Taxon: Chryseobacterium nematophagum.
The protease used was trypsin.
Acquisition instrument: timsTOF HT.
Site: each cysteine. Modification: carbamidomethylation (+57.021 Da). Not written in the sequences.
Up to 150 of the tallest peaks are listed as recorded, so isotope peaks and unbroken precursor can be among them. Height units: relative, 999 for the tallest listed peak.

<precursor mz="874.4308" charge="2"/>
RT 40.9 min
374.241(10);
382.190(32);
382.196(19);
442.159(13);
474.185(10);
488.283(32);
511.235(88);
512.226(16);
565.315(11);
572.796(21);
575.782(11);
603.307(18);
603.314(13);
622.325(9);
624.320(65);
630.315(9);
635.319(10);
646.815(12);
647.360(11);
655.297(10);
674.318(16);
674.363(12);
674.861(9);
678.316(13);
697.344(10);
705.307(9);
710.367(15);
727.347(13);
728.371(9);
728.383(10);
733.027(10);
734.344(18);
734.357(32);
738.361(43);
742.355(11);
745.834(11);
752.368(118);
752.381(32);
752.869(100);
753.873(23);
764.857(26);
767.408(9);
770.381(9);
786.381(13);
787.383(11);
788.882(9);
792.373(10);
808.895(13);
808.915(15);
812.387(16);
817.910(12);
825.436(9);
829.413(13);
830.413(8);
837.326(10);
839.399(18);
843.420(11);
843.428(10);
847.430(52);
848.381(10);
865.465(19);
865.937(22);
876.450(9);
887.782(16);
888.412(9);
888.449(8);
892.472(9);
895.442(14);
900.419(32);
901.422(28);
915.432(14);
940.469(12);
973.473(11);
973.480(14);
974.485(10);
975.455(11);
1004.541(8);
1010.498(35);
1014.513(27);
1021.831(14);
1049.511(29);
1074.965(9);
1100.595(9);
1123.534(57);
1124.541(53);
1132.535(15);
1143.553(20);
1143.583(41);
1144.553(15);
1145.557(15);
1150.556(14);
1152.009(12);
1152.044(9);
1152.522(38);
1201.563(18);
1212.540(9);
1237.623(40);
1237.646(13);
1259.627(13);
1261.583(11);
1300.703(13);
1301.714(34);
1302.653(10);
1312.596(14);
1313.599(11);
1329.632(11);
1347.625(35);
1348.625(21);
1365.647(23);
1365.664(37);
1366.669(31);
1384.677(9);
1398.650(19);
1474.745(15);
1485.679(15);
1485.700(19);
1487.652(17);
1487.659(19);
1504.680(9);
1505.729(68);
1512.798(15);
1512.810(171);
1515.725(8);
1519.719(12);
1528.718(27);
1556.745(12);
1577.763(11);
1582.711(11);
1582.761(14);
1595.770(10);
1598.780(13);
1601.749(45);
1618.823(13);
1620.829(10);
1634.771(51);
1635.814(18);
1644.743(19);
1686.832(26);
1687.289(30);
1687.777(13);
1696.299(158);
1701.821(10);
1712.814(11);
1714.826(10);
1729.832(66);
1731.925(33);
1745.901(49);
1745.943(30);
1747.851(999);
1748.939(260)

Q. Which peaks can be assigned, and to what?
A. 374.241 (y3), 382.190 (b3), 488.283 (y4), 511.235 (b4), 603.307 (y5), 624.320 (b5), 710.367 (a6), 734.344 (y6), 738.361 (b6), 752.368 (y12²⁺), 752.869 (y12²⁺ M+1), 792.373 (b13-H2O²⁺), 829.413 (y7-H2O), 830.413 (y7-H2O M+1), 847.430 (y7), 1010.498 (y8), 1014.513 (b8), 1145.557 (b9), 1237.623 (y10), 1485.700 (y12-H2O), 1601.749 (b13), 1634.771 (y13), 1747.851 (parent)

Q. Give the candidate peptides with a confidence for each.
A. LMHEINYIMDNNIK
Conf.: secure, 99%